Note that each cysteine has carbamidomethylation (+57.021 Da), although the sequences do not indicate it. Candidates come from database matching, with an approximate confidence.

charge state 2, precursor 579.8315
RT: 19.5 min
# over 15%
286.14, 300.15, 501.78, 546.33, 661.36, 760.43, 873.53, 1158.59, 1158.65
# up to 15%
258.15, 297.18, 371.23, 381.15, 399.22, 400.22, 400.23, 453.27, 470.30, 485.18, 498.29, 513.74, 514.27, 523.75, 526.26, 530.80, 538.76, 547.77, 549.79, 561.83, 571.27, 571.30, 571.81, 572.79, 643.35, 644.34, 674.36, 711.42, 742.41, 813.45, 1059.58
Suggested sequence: VGEIVN[Deamidated]GSVKR - 0.99
Formula: C49H87N15O17
Cleavages seen: 6 of 10
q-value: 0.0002
Species: Caulobacter vibrioides
Observed mass: 1157.648 Da
Ions assigned:
258.15	a3
286.14	b3
300.15	GEI internal
371.23	a4
399.22	b4
470.30	a5
498.29	b5
501.78	y9^2
546.33	y5
643.35	y6-18
644.34	y6-17
661.36	y6
742.41	y7-18
760.43	y7
873.53	y8
1059.58	y10
1158.65	precursor

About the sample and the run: Taxon: Caulobacter vibrioides NA1000. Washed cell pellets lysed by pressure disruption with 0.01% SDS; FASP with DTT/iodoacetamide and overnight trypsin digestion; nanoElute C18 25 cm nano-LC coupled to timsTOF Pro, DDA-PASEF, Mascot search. Sample conditions: strain: NA1000; material: whole cells. The proteins were cleaved with trypsin. Instrument | timsTOF Pro.